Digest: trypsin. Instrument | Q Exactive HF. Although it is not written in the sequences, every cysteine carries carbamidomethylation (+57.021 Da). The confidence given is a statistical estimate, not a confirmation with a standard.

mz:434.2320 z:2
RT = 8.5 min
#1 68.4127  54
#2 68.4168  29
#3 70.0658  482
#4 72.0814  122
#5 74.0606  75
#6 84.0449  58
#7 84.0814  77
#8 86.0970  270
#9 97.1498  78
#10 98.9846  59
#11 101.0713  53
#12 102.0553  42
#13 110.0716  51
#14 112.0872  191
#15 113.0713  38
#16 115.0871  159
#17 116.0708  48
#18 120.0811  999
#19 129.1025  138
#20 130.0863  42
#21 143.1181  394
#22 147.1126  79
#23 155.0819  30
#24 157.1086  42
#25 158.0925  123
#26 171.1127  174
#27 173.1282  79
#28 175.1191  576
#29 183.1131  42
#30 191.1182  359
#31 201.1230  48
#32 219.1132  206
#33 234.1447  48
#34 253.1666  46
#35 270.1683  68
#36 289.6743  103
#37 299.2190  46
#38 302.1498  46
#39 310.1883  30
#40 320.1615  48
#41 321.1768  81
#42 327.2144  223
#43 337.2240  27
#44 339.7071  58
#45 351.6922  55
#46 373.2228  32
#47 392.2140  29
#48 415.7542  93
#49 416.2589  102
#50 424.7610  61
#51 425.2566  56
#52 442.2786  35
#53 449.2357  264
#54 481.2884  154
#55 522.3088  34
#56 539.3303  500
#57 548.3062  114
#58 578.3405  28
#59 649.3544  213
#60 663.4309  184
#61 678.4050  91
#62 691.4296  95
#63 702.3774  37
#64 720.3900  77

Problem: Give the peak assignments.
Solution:
147.1126 y1 +K
234.1447 y2 +S
321.1768 y3 +S
392.2140 y4 +A
449.2357 y5 +G
548.3062 y6 +V
649.3544 y7 +T
720.3900 y8 +A
219.1132 b2 +FA
320.1615 b3 +T
129.1025 y1-H2O
130.0863 y1-NH3
702.3774 y8-H2O
351.6922 y8-H2O²⁺
302.1498 b3-H2O
191.1182 a2
72.0814 Imm-V
74.0606 Imm-T
84.0814 Imm-K-NH3
120.0811 Imm-F

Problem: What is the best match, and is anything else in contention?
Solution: FATVGASSK - 99%

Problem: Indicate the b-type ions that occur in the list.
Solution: b2 and b3.

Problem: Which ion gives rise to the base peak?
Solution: That peak, m/z 120.0811, is Imm-F: the immonium ion of phenylalanine.

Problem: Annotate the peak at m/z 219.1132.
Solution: m/z 219.1132 is due to b2, that is, the first 2 residues (FA), charge 1+.